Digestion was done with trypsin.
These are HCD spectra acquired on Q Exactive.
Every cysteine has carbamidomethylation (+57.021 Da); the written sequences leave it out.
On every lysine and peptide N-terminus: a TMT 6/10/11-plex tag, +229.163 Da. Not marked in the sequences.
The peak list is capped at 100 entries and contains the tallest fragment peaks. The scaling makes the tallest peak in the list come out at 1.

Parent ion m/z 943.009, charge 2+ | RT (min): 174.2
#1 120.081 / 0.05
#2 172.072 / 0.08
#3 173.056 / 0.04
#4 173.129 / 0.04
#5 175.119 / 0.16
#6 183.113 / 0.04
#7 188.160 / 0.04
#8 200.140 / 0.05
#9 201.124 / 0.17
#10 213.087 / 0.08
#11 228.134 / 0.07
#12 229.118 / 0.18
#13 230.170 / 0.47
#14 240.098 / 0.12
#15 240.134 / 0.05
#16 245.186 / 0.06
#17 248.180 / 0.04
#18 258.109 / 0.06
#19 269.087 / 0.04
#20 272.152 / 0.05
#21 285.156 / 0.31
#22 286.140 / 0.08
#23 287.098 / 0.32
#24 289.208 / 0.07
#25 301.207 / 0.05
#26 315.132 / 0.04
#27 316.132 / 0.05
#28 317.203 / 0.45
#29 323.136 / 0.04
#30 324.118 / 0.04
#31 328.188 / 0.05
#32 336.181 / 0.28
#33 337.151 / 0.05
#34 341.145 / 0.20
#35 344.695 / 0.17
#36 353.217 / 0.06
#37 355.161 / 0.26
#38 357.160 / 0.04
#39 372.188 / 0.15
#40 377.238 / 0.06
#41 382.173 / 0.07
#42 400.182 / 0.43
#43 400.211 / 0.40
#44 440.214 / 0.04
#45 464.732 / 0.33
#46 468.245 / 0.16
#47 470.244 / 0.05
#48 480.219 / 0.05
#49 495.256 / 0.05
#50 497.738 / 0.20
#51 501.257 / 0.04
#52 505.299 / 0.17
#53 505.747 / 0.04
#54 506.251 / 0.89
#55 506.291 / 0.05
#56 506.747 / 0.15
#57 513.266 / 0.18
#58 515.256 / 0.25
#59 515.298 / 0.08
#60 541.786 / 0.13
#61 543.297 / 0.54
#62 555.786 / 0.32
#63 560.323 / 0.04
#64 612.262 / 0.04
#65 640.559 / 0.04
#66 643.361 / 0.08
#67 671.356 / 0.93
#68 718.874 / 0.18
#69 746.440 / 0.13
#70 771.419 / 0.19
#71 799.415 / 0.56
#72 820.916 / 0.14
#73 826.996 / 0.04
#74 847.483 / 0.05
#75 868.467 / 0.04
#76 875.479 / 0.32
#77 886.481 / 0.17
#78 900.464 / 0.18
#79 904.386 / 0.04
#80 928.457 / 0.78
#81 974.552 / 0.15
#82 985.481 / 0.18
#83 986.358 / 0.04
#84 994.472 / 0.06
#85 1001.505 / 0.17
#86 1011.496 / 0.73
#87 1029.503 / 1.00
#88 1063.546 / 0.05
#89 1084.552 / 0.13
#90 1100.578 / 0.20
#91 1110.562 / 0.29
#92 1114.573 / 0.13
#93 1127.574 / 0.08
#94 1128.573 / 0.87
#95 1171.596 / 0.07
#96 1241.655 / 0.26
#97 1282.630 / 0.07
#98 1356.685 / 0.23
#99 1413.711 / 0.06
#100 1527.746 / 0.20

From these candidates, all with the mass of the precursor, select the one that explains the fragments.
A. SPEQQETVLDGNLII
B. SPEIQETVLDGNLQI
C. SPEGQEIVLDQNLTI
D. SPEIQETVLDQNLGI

A
The b and y ion matches total 12 for A, 2 for B, 2 for C and 2 for D.

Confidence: high
Peak identities: 245.186 y2, 317.203 b1, 543.297 b3, 671.356 b4, 799.415 b5, 928.457 b6, 1029.503 b7, 1128.573 b8, 1241.655 b9, 1356.685 b10, 1413.711 b11, 1527.746 b12, 1011.496 b7-18, 1110.562 b8-18, 289.208 a1, 515.298 a3, 643.361 a4, 771.419 a5, 900.464 a6, 1001.505 a7, 1100.578 a8, 285.156 int GNL, 286.140 int LDG, 287.098 int DGN, 328.188 int VLD, 337.151 int PEQ-18, 355.161 int PEQ, 400.182 int LDGN, 612.262 int PEQQE, 230.170 intact tag